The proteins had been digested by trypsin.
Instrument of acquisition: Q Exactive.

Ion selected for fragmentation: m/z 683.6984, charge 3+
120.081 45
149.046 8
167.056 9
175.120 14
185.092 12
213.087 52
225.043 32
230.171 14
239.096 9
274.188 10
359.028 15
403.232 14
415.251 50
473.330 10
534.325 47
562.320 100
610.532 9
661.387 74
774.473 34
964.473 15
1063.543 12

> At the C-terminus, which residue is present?
Arginine (R)

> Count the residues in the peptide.
Length: 16 residues.

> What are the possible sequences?
1. (tmt)-ANFVLPDVGEFLDEVR | confident, 99%

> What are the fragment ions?
175.120 -> y_1 | 274.188 -> y_2 | 403.232 -> y_3 | 964.473 -> y_8 | 1063.543 -> y_9 | 415.251 -> b_2 | 562.320 -> b_3 | 661.387 -> b_4 | 774.473 -> b_5 | 534.325 -> a_3 | 185.092 -> internal PD-CO | 213.087 -> internal PD | 120.081 -> immonium F | 230.171 -> whole tag

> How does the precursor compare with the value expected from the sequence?
m/z (calc) = 683.7000; error = -2.3 ppm.

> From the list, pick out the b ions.
b2, b3, b4 and b5.

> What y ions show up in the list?
y1, y2, y3, y8 and y9.